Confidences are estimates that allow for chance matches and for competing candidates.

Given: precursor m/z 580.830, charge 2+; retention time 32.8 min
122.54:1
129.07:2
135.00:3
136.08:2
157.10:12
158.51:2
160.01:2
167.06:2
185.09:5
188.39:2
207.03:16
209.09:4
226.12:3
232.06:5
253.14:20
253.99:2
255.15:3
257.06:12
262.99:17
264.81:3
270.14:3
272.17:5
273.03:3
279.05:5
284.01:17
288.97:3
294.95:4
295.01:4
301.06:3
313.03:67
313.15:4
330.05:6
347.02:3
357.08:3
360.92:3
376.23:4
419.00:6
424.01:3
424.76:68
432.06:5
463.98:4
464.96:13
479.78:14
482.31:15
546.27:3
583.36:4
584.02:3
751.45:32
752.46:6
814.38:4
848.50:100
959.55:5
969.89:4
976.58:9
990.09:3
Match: SPQPPATPLPR
Confidence: 0.99
Chemical formula: C52H85N15O15; Theoretical neutral mass: 1159.6350 Da; Explained intensity: 49%; Protein match: Protein FAM161B (FAM161B, Q96MY7); Position in protein: 426-436; Measured neutral mass: 1159.645 Da; Residues whose order the peaks leave open: S1-P2, P5-A6, P8-L9, P10-R11
Explained peaks:
122.54:1 = unassigned
129.07:2 = unassigned
135.00:3 = unassigned
136.08:2 = unassigned
157.10:12 = a2
158.51:2 = unassigned
160.01:2 = unassigned
167.06:2 = unassigned
185.09:5 = b2
188.39:2 = unassigned
207.03:16 = unassigned
209.09:4 = unassigned
226.12:3 = internal-PQ
232.06:5 = unassigned
253.14:20 = unassigned
253.99:2 = unassigned
255.15:3 = y2-NH3
257.06:12 = unassigned
262.99:17 = unassigned
264.81:3 = unassigned
270.14:3 = internal-PAT
272.17:5 = y2
273.03:3 = unassigned
279.05:5 = unassigned
284.01:17 = unassigned
288.97:3 = unassigned
294.95:4 = unassigned
295.01:4 = unassigned
301.06:3 = unassigned
313.03:67 = unassigned
313.15:4 = b3
330.05:6 = unassigned
347.02:3 = unassigned
357.08:3 = unassigned
360.92:3 = unassigned
376.23:4 = y7++
419.00:6 = unassigned
424.01:3 = unassigned
424.76:68 = y8++
432.06:5 = unassigned
463.98:4 = unassigned
464.96:13 = unassigned
479.78:14 = y9-H2O++
482.31:15 = y4
546.27:3 = unassigned
583.36:4 = y5
584.02:3 = unassigned
751.45:32 = y7
752.46:6 = unassigned
814.38:4 = unassigned
848.50:100 = y8
959.55:5 = unassigned
969.89:4 = unassigned
976.58:9 = unassigned
990.09:3 = unassigned

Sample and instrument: The sample material stems from Homo sapiens. The fragmentation method was HCD.